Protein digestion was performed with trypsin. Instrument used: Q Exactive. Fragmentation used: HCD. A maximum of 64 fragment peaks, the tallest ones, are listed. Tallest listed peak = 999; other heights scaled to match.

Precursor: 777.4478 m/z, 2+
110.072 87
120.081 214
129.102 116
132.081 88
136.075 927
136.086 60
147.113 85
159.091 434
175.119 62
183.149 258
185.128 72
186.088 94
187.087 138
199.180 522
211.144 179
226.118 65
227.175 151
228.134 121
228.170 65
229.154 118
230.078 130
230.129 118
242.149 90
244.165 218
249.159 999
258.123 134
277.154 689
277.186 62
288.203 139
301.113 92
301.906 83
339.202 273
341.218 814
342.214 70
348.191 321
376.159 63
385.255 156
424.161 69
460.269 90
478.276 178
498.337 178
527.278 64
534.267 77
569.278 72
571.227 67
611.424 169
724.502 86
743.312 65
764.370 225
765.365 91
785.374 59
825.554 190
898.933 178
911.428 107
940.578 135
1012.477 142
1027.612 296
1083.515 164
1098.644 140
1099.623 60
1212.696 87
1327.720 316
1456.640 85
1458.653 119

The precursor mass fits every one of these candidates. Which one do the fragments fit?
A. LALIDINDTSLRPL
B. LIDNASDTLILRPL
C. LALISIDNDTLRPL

Choice B, LIDNASDTLILRPL. Matching the b and y ions to the spectrum gives 4 for A, 13 for B and 5 for C.

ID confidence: 0.99
Peak annotations: 229.15 is y(2); 385.26 is y(3); 498.34 is y(4); 611.42 is y(5); 724.50 is y(6); 825.55 is y(7); 940.58 is y(8); 1027.61 is y(9); 1098.64 is y(10); 1212.70 is y(11); 1327.72 is y(12); 227.18 is b(2); 527.28 is b(5); 211.14 is y(2)-H2O; 199.18 is a(2); 301.11 is int DNA